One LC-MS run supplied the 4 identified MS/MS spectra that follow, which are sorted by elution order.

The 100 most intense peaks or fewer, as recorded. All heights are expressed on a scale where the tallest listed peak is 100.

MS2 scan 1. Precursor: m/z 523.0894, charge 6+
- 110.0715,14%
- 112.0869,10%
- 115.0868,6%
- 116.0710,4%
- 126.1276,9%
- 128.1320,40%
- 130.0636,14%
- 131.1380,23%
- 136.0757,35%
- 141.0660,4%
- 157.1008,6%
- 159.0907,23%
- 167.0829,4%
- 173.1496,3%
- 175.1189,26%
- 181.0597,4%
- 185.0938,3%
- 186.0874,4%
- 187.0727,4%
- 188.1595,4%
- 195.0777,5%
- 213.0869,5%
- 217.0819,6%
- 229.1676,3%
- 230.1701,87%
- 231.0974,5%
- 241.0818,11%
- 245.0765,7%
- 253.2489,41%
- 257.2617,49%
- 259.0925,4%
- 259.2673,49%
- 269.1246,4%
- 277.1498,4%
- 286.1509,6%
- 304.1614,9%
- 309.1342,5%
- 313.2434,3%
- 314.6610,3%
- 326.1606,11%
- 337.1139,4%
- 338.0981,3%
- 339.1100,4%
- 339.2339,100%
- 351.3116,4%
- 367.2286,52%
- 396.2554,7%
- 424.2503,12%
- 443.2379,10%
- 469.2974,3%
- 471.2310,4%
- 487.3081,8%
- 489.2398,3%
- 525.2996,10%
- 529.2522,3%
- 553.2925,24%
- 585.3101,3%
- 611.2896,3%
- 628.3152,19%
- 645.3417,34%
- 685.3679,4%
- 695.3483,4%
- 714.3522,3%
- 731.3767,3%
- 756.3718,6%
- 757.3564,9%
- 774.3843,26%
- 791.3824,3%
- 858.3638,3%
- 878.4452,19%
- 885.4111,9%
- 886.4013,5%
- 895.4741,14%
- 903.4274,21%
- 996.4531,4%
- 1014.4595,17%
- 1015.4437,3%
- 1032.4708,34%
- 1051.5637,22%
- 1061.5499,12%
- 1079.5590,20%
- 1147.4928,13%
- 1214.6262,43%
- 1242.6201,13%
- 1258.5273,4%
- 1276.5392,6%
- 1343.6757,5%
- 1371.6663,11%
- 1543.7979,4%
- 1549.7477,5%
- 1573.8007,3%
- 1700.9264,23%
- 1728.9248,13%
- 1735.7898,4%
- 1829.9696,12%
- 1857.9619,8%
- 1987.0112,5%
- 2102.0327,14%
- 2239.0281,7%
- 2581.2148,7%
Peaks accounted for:
* 110.07 = imm(H)
* 112.09 = imm(R-NH3)
* 126.13 = reporter
* 128.13 = reporter
* 131.14 = reporter
* 136.08 = imm(Y)
* 159.09 = imm(W)
* 167.08 = int PS-H2O
* 175.12 = y1
* 185.09 = int PS
* 186.09 = int GQ
* 187.07 = int GE
* 217.08 = int ED-CO
* 230.17 = tag ion
* 231.10 = int EE-CO
* 241.08 = int EE-H2O
* 245.08 = int ED
* 259.09 = int EE
* 277.15 = b3++
* 286.15 = y2-H2O
* 304.16 = y2
* 314.66 = y5-NH3++
* 339.23 = a1
* 367.23 = b1
* 396.26 = a2
* 424.25 = b2
* 443.24 = y3-NH3
* 469.30 = int EK(+229.16)-H2O
* 471.23 = int EGQR
* 487.31 = int EK(+229.16)
* 525.30 = a3
* 529.25 = int GEWR
* 553.29 = b3
* 628.32 = y5-NH3
* 645.34 = y5
* 731.38 = int K(+229.16)EED
* 756.37 = y6-H2O
* 757.36 = y6-NH3
* 774.38 = y6
* 878.45 = b5-NH3
* 885.41 = y7-H2O
* 886.40 = y7-NH3
* 895.47 = b5
* 903.43 = y7
* 1014.46 = y8-H2O
* 1015.44 = y8-NH3
* 1032.47 = y8
* 1051.56 = a7
* 1061.55 = b7-H2O
* 1079.56 = b7
* 1147.49 = y9
* 1214.63 = a8
* 1242.62 = b8
* 1258.53 = y10-H2O
* 1276.54 = y10
* 1343.68 = a9
* 1371.67 = b9
* 1700.93 = a10
* 1728.92 = b10
* 1829.97 = a11
* 1857.96 = b11
* 1987.01 = b12
* 2102.03 = b13
* 2239.03 = y16
* 2581.21 = y18
Top candidate: (+229.16)-HGEWRPSYEK(+229.16)EEDEEEGQRER
Chance of being right: 0.99
Not ruled out: n/a
Bonds covered: 16 of 20
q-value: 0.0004
Precursor neutral mass: 3132.493 Da

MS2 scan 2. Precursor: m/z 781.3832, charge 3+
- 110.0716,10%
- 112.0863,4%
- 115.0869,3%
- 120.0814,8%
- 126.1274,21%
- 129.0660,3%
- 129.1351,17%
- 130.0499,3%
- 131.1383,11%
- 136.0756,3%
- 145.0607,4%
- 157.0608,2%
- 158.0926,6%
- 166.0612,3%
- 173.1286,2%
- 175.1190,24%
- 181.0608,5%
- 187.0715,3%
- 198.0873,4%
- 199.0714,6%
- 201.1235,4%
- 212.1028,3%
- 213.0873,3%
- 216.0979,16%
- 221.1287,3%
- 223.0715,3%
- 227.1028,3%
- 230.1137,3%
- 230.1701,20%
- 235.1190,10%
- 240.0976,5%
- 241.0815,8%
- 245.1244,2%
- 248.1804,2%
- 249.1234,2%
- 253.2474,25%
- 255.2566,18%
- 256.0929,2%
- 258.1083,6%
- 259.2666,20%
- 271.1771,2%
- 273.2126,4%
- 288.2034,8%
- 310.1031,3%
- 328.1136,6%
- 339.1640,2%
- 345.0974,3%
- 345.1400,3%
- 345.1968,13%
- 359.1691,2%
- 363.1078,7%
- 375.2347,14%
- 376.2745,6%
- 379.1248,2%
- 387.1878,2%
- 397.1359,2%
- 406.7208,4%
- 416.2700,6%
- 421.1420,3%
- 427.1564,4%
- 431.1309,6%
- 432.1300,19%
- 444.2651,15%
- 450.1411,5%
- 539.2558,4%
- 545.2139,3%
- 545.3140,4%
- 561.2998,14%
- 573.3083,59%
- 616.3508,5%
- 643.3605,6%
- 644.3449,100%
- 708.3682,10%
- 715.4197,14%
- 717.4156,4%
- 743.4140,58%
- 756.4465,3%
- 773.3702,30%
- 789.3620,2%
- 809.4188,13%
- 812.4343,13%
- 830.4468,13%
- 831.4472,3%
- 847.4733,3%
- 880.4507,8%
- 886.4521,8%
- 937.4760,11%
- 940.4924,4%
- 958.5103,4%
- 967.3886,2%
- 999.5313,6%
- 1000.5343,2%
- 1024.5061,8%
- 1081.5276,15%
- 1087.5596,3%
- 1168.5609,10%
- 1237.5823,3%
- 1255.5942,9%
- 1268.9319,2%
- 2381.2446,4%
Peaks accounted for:
* 112.09 = imm(R-NH3)
* 120.08 = imm(F)
* 126.13 = reporter
* 129.07 = int GA
* 129.14 = reporter
* 131.14 = reporter
* 145.06 = int SG
* 158.09 = y1-NH3
* 173.13 = int SL-CO
* 175.12 = y1
* 187.07 = int GE
* 198.09 = int SQ-H2O
* 201.12 = int SL
* 212.10 = int GAT-H2O
* 216.10 = int SQ
* 221.13 = int TF-CO
* 230.11 = int GAT
* 230.17 = tag ion
* 240.10 = int QE-H2O
* 249.12 = int TF
* 258.11 = int QE
* 271.18 = y2-NH3
* 288.20 = y2
* 345.14 = int SQE
* 345.20 = b1
* 375.23 = y3
* 387.19 = int EAVS
* 416.27 = a2
* 444.27 = b2
* 545.31 = a3
* 561.30 = y5
* 573.31 = b3
* 616.35 = a4
* 644.34 = b4
* 708.37 = y6
* 715.42 = a5
* 743.41 = b5
* 809.42 = y7
* 812.43 = b6-H2O
* 830.45 = b6
* 831.45 = b6 M+1
* 880.45 = y8
* 937.48 = y9
* 940.49 = b7-H2O
* 958.51 = b7
* 1024.51 = y10
* 1081.53 = y11
* 1168.56 = y12
* 1237.58 = y13-H2O
* 1255.59 = y13
Top candidate: (+229.16)-DVEAVSQESSGSGATFGESLR
Chance of being right: 0.99
Not ruled out: n/a
Bonds covered: 19 of 20
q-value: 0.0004
Precursor neutral mass: 2341.128 Da

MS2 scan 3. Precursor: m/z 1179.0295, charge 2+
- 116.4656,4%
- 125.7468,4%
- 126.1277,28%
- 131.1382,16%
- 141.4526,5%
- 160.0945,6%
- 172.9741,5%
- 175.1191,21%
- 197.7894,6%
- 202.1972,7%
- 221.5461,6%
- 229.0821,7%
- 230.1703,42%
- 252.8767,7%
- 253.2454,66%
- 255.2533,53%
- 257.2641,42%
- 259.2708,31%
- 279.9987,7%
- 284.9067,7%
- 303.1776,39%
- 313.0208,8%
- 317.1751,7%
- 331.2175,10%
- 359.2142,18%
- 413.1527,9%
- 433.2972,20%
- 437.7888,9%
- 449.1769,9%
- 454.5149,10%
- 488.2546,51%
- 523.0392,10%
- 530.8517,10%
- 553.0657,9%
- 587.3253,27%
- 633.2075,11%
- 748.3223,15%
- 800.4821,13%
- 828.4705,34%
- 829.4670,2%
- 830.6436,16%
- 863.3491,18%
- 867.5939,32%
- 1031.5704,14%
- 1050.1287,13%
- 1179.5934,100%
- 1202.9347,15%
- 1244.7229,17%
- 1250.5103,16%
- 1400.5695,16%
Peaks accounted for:
* 126.13 = reporter
* 131.14 = reporter
* 175.12 = y1
* 230.17 = tag ion
* 303.18 = y2
* 331.22 = a1
* 359.21 = b1
* 488.25 = b2
* 587.33 = b3
* 748.32 = y6
* 828.47 = b5
* 829.47 = b5 M+1
* 863.35 = y7
Top candidate: (+229.16)-EEVLQAWYMDDSNEDQR
Chance of being right: 0.99
Not ruled out: n/a
Bonds covered: 8 of 16
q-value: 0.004
Precursor neutral mass: 2356.044 Da

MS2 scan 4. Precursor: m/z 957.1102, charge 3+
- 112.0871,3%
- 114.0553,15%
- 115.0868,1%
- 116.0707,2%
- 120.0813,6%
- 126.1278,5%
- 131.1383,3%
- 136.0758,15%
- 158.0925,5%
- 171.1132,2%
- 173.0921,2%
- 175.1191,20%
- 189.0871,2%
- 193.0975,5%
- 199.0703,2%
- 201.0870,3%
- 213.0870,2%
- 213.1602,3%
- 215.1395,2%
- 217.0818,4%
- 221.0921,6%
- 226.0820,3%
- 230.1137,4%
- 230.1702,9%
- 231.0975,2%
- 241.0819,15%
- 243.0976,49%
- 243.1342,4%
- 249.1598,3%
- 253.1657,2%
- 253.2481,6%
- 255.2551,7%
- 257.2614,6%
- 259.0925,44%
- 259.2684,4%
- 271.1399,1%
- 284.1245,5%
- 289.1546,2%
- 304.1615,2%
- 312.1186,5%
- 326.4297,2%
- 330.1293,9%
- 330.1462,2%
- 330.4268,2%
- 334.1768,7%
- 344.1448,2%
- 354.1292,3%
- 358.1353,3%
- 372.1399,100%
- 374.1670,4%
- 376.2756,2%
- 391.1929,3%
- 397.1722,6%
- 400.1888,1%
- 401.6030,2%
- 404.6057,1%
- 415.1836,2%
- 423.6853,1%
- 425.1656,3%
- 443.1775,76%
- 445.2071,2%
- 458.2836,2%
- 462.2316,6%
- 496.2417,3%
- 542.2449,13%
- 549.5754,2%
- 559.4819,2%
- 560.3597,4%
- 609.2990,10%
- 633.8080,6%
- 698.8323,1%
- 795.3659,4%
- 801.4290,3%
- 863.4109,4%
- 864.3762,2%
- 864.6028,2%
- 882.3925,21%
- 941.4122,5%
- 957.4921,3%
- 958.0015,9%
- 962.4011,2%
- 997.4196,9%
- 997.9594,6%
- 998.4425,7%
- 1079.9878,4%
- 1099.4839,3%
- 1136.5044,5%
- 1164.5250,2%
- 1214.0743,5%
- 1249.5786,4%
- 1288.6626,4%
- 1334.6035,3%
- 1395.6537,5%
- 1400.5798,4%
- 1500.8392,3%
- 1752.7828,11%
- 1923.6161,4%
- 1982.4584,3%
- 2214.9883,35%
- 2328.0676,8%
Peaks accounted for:
* 112.09 = imm(R-NH3)
* 114.06 = b1
* 120.08 = imm(F)
* 126.13 = reporter
* 131.14 = reporter
* 136.08 = imm(Y)
* 158.09 = y1-NH3
* 171.11 = int AV
* 173.09 = int EA-CO
* 175.12 = y1
* 189.09 = int SE-CO
* 193.10 = int GY-CO
* 199.07 = int SE-H2O
* 201.09 = int EA
* 213.16 = int VL
* 215.14 = int LE-CO
* 217.08 = int SE
* 221.09 = int GY
* 231.10 = int EE-CO
* 241.08 = int EE-H2O
* 243.10 = b2
* 243.13 = int LE
* 259.09 = int EE
* 304.16 = y2
* 312.12 = int EEA-H2O
* 330.13 = int EEA
* 334.18 = int LGY
* 344.14 = a3
* 354.13 = b3-H2O
* 358.14 = int ENN
* 372.14 = b3
* 374.17 = y3-NH3
* 391.19 = y3
* 415.18 = a4
* 425.17 = b4-H2O
* 443.18 = b4
* 445.21 = y4-NH3
* 462.23 = y4
* 542.24 = b5
* 609.30 = y5
* 633.81 = y11++
* 795.37 = y7
* 864.38 = y8-H2O
* 882.39 = y8
* 941.41 = y16++
* 997.42 = y9
* 997.96 = y17++
* 1099.48 = y19-NH3++
* 1136.50 = y10-NH3
* 1214.07 = y21++
* 1249.58 = y22++
* 1395.65 = y12
* 1752.78 = y15
* 2214.99 = y19
* 2328.07 = y20
Top candidate: (+42.01)-AEEAVLGYLENNEEIRDSGEFASER
Chance of being right: 0.99
Not ruled out: n/a
Bonds covered: 19 of 24
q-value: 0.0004
Precursor neutral mass: 2868.309 Da

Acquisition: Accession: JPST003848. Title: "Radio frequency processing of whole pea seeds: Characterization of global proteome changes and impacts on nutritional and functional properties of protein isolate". The analysed material came from Lathyrus oleraceus subsp. oleraceus. Sample details: material: seed protein isolate. The proteins had been digested by trypsin. Mass spectrometer: Q Exactive.